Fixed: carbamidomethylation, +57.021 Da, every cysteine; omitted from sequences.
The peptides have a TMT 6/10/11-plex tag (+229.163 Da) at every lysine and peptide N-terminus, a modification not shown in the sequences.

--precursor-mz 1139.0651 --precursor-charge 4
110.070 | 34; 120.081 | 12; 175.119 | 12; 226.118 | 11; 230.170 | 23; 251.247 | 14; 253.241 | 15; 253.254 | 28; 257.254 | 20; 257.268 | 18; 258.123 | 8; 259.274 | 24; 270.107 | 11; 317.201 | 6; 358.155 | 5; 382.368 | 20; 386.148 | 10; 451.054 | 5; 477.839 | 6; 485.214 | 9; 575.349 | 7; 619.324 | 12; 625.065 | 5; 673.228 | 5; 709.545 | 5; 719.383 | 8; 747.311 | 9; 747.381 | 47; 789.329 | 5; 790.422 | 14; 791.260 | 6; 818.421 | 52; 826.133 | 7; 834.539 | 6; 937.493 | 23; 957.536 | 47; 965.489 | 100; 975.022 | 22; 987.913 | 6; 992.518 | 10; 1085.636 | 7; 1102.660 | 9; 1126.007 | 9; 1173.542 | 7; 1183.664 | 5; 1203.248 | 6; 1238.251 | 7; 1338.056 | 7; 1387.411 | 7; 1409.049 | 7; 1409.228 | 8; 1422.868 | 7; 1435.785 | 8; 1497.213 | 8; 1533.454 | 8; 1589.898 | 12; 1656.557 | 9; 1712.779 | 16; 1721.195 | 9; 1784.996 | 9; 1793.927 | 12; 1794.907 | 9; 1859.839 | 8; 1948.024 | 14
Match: SSTGGQAFPQCVFDHWAVMPGDPFDSTSKPGEVVTVTR
Probability: 90%
Elemental formula: C196[13C]8H308N50[15N]2O62S2; Backbone bonds with an ion: 10 of 37; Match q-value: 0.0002; Protein match: Elongation factor 2 (MGAL_10B026869, A0A8B6EYD8); Location: 786-823; Taxon: Mytilus galloprovincialis
Assignments:
  110.07 immonium H
  120.08 immonium F
  175.12 y1
  226.12 int. PQ
  230.17 cleaved tag
  258.12 int. WA
  270.11 int. PGD
  317.20 b1
  386.15 int. PQC
  485.21 int. PQCV
  575.35 y5
  619.32 b5
  719.38 a6
  747.31 int. PQCVFD
  747.38 b6
  790.42 a7
  818.42 b7
  937.49 a8
  957.54 y9
  965.49 b8
  975.02 y16^2
  1589.90 y13

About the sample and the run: The sample originates from Mytilus galloprovincialis. Sample details: material: oocytes; multiplexed conditions: seawater control, DMSO 1.5 M, ethylene glycol 1.5 M, each cryoprotectant with flash freezing or monitored slow freezing; fraction: 6. The digestion used trypsin. Acquisition was done on LTQ Orbitrap Elite.